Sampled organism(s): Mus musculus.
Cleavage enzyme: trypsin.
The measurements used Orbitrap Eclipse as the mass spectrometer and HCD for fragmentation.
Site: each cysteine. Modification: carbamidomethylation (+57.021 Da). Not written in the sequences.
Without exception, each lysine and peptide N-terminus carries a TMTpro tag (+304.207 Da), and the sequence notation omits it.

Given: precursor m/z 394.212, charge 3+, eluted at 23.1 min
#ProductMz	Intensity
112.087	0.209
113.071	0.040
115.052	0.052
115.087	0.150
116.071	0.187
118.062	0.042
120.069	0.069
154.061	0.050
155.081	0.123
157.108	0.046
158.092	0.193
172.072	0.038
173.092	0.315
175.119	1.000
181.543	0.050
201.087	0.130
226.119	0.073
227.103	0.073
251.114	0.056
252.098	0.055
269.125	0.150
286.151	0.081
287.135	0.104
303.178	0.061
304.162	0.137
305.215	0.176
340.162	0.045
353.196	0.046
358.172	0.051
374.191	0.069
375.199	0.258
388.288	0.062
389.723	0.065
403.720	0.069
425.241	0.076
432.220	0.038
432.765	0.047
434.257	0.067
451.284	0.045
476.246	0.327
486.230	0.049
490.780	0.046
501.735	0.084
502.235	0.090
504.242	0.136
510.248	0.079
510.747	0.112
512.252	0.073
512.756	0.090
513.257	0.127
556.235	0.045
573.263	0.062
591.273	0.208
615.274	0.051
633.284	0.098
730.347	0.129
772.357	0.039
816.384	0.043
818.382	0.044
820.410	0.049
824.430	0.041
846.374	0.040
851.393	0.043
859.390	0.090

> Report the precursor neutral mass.
Taking the proton mass 1.00728 off the m/z and then multiplying by 3 gives 1179.614 Da.

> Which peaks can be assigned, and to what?
175.119: y1 +R | 304.162: y2 +E | 375.199: y3 +A | 476.246: y4 +T | 591.273: y5 +D | 374.191: y6 2+ +R | 434.257: b1 +E | 353.196: b3 2+ +RD | 403.720: b4 2+ +T | 157.108: y1-H2O | 158.092: y1-NH3 | 286.151: y2-H2O | 287.135: y2-NH3 | 358.172: y3-NH3 | 573.263: y5-H2O | 730.347: y6-NH3 | 155.081: internal TA-H2O | 173.092: internal TA | 201.087: internal AE | 112.087: imm R-NH3 | 305.215: cleaved tag

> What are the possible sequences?
ERDTAER, 99%

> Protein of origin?
Protein bassoon (Bsn, O88737), residues 3479 to 3485.

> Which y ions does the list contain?
y1, y2, y3, y4, y5 and y6.